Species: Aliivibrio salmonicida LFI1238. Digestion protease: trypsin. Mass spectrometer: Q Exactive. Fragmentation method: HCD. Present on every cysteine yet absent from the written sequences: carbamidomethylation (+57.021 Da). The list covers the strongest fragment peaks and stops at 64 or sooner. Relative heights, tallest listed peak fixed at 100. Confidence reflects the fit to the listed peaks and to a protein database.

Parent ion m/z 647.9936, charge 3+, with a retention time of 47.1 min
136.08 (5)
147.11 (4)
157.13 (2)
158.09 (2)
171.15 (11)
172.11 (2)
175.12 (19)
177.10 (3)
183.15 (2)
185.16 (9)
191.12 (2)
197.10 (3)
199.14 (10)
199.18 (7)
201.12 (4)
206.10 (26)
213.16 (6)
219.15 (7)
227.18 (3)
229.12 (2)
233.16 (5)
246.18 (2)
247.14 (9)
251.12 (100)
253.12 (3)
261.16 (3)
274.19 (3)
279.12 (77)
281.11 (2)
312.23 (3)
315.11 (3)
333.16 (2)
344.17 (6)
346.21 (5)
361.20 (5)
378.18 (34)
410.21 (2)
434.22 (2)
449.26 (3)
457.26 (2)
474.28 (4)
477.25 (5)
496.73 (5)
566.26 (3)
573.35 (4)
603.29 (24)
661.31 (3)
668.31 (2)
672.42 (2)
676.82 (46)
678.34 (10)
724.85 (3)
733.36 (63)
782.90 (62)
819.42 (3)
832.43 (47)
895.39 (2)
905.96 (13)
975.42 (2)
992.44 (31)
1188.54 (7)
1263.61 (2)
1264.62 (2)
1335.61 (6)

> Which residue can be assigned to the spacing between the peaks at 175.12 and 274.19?
Between the peaks lies a gap of 99.07, matching valine (V), for which the residue mass is 99.07.

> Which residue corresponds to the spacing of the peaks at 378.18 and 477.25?
The difference is 99.07, which corresponds to valine (V), residue mass 99.07.

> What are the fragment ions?
y1 175.12, y2 274.19, y3 434.22, y5 678.34, y7 895.39, y8 992.44, y8++ 496.73, y10++ 603.29, y11++ 676.82, y12++ 733.36, y13++ 782.90, y14++ 832.43, y15++ 905.96, b2 279.12, b3 378.18, b4 477.25, b11 1264.62, y1-NH3 158.09, y5-NH3 661.31, y8-NH3 975.42, y9-NH3++ 566.26, y10-NH3 1188.54, y11-NH3 1335.61, y11-NH3++ 668.31, y12-NH3++ 724.85, a2 251.12, a4 449.26, internal VV-CO 171.15, internal VI-CO 185.16, internal VV 199.14, internal VI 213.16, internal FV-CO 219.15, internal IF-CO 233.16, internal FV 247.14, internal IF 261.16, internal VVI 312.23, internal PGC 315.11, internal FVV 346.21, internal FGR 361.20, internal IFGR 474.28

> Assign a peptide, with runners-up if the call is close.
MFVVIFGRPGCPFCVR, probability 99%